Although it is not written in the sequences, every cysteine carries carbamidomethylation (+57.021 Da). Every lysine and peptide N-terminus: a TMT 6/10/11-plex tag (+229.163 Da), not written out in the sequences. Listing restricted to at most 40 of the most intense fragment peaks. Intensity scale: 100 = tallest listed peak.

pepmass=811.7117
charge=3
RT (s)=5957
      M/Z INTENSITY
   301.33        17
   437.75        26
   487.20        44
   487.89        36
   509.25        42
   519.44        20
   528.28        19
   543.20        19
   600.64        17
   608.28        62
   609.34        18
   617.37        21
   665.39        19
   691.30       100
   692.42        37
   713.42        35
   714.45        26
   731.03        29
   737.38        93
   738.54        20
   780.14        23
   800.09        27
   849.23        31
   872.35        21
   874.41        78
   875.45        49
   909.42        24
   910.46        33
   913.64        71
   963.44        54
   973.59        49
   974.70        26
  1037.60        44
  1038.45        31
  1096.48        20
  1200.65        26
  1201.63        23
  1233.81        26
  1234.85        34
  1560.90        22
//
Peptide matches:
#1 LQGYPNAMEYYHEVSCSR 0.99
Modified residues: only the fixed ones
Protein: AB-hydrolase YheT (PAPYR_4699, A0ABQ8UM90)
Taxon: Paratrimastix pyriformis
Residues whose order the peaks leave open: L1-G3, P5-A7, S15-R18
Fragment ions: 437.75 -> y(7)^2, 487.89 -> y(11)^3, 509.25 -> y(4), 519.44 -> y(8)^2, 528.28 -> b(3), 600.64 -> y(9)^2, 608.28 -> y(5), 609.34 -> y(5)+i, 617.37 -> b(9)^2, 665.39 -> y(10)^2, 691.30 -> b(4), 692.42 -> b(4)+i, 731.03 -> y(11)^2, 737.38 -> y(6), 738.54 -> y(6)+i, 849.23 -> b(12)^2, 872.35 -> y(14)^2, 874.41 -> y(7), 875.45 -> y(7)+i, 913.64 -> b(13)^2, 963.44 -> b(14)^2, 973.59 -> b(7), 974.70 -> b(7)+i, 1037.60 -> y(8), 1038.45 -> y(8)+i, 1200.65 -> y(9), 1201.63 -> y(9)+i, 1233.81 -> b(9)

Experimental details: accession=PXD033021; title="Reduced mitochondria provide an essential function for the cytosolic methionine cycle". organism=Paratrimastix pyriformis. Experimental condition: material: cells; tmt channels: differential centrifugation subcellular fractions (LOPIT). Proteolytic enzyme: trypsin. The spectra come from Orbitrap Fusion, and fragmentation was by CID. Fragment tolerance: 0.5 m/z.